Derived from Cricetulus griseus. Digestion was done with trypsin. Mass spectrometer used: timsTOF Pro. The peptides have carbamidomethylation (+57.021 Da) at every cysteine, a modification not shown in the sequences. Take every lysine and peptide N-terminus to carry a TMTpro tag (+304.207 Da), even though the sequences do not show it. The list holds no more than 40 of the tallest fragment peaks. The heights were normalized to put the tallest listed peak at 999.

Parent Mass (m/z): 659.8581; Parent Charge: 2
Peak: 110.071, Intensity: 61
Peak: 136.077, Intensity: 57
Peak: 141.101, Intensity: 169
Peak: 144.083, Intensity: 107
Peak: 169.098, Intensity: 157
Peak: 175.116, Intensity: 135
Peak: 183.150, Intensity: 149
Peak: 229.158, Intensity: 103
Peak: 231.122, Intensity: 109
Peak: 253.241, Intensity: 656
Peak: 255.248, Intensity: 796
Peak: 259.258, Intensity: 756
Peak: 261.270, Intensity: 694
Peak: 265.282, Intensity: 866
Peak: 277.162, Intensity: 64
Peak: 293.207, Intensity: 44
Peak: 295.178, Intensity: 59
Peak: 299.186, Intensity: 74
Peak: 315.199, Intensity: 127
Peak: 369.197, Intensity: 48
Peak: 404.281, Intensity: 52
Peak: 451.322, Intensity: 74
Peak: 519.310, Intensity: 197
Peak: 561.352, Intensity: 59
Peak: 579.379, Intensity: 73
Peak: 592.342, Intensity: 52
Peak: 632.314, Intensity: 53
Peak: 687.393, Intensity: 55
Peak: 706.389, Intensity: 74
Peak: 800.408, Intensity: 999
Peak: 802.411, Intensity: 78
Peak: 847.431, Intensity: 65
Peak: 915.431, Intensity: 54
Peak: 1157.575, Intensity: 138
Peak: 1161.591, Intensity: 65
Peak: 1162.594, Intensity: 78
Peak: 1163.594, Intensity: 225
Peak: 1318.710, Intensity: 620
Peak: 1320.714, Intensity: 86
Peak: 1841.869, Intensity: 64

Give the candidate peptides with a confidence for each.
VDPACPLSR (confidence 99%)

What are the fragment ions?
800.408 → y7
1318.710 → prec
519.310 → b2
175.116 → y1
847.431 → b5
687.393 → b4
915.431 → y8
632.314 → y5
404.281 → b1

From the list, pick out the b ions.
b1, b2, b4 and b5.

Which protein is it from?
Poly [ADP-ribose] polymerase (Parp3, G3H896), residues 46 to 54.

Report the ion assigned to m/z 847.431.
m/z 847.431 is labelled b5, which refers to the first 5 residues (VDPAC), charge 1+.